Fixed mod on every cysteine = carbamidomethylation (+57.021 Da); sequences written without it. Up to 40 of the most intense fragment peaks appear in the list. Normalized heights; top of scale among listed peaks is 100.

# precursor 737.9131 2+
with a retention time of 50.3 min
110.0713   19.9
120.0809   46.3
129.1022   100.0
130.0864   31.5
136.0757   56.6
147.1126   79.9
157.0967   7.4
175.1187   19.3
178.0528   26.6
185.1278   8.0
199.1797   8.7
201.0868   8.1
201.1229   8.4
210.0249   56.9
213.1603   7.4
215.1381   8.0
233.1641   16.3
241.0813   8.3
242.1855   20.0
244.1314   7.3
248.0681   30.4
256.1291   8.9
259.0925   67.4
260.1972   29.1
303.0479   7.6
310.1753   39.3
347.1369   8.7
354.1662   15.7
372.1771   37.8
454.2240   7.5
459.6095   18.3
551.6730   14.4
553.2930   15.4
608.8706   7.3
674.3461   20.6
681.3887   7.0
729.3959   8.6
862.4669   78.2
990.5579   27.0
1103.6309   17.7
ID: EEIIKPENLVYK
Estimated probability: 99%
Competing matches: none
PTMs: none; Elemental formula: C68H111N15O21; Monoisotopic mass: 1473.8079 Da; Intensity explained: 60%; Bond coverage: 6 of 11; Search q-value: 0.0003
What each peak is:
110.0713   19.9 [unknown]
120.0809   46.3 [unknown]
129.1022   100.0 [y1-H2O]
130.0864   31.5 [y1-NH3]
136.0757   56.6 [Y immonium]
147.1126   79.9 [y1]
157.0967   7.4 [unknown]
175.1187   19.3 [unknown]
178.0528   26.6 [unknown]
185.1278   8.0 [unknown]
199.1797   8.7 [unknown]
201.0868   8.1 [unknown]
201.1229   8.4 [unknown]
210.0249   56.9 [unknown]
213.1603   7.4 [int LV]
215.1381   8.0 [unknown]
233.1641   16.3 [unknown]
241.0813   8.3 [b2-H2O]
242.1855   20.0 [int IK]
244.1314   7.3 [unknown]
248.0681   30.4 [unknown]
256.1291   8.9 [unknown]
259.0925   67.4 [b2]
260.1972   29.1 [unknown]
303.0479   7.6 [unknown]
310.1753   39.3 [y2]
347.1369   8.7 [unknown]
354.1662   15.7 [b3-H2O]
372.1771   37.8 [b3]
454.2240   7.5 [unknown]
459.6095   18.3 [unknown]
551.6730   14.4 [unknown]
553.2930   15.4 [unknown]
608.8706   7.3 [y10 2+]
674.3461   20.6 [unknown]
681.3887   7.0 [unknown]
729.3959   8.6 [precursor-NH3 2+]
862.4669   78.2 [y7]
990.5579   27.0 [y8]
1103.6309   17.7 [y9]

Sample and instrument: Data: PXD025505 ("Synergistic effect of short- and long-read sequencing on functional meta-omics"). Proteins co-extracted from frozen feces (Qiagen AllPrep, APP buffer precipitation); 1 µg run into one SDS gel band, in-gel reduction, alkylation and trypsin digestion; nanoLC-MS/MS with a 120 min gradient on a Q Exactive HF, data-dependent top-10. Sample details: organism: human gut metagenome; material: feces; clinical group: healthy; extract: protein fraction from sequential DNA/RNA/protein extraction, in-gel tryptic digest. The protein sample was treated with trypsin for digestion. Acquired on Q Exactive HF.